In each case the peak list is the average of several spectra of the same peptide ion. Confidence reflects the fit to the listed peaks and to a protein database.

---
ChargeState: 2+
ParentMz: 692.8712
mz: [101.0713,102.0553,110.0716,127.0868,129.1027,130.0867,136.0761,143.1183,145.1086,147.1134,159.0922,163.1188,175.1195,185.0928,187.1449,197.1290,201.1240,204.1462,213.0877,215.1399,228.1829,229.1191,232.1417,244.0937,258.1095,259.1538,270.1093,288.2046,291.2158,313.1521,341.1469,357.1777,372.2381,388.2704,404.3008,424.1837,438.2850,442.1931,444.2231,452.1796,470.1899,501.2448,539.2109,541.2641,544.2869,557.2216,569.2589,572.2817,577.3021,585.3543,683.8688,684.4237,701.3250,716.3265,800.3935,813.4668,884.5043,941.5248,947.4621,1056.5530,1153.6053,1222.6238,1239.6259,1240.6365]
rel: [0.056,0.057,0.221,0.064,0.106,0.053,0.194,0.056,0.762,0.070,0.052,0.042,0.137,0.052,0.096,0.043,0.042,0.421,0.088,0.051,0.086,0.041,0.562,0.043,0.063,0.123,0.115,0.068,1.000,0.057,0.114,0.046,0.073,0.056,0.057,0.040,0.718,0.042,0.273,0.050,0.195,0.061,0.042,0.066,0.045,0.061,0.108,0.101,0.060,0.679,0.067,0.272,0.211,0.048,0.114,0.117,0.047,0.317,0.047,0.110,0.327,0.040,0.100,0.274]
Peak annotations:
  102.0553 E immonium
  145.1086 cleaved tag
  185.0928 int PD-CO
  201.1240 int EV-CO
  204.1462 a1+
  213.0877 int PD
  229.1191 int EV
  232.1417 b1+
  244.0937 int DGA
  258.1095 int GAE
  270.1093 int PDG
  291.2158 y1+
  341.1469 int PDGA
  357.1777 int GAEV
  438.2850 y2+
  444.2231 b3+
  470.1899 int PDGAE
  501.2448 b4+
  544.2869 a5+
  569.2589 int PDGAEV
  572.2817 b5+
  577.3021 y9++
  585.3543 y3+
  683.8688 p-H2O++
  684.4237 y4+
  701.3250 b6+
  800.3935 b7+
  813.4668 y5+
  884.5043 y6+
  941.5248 y7+
  947.4621 b8+
  1056.5530 y8+
  1153.6053 y9+
Top candidate: [iTRAQ4plex]-SPDGAEVFFK[iTRAQ4plex]
ID confidence: 99%
Modified residues: an iTRAQ 4-plex tag on the N-terminus and an iTRAQ 4-plex tag on K10
Elemental formula: C59[13C]6H97N13[15N]2O18
Share of listed intensity explained: 74%
Order not fixed by the main ion series: none

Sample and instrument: The origin of the sample is Plasmodium falciparum. Method used for fragmentation: HCD.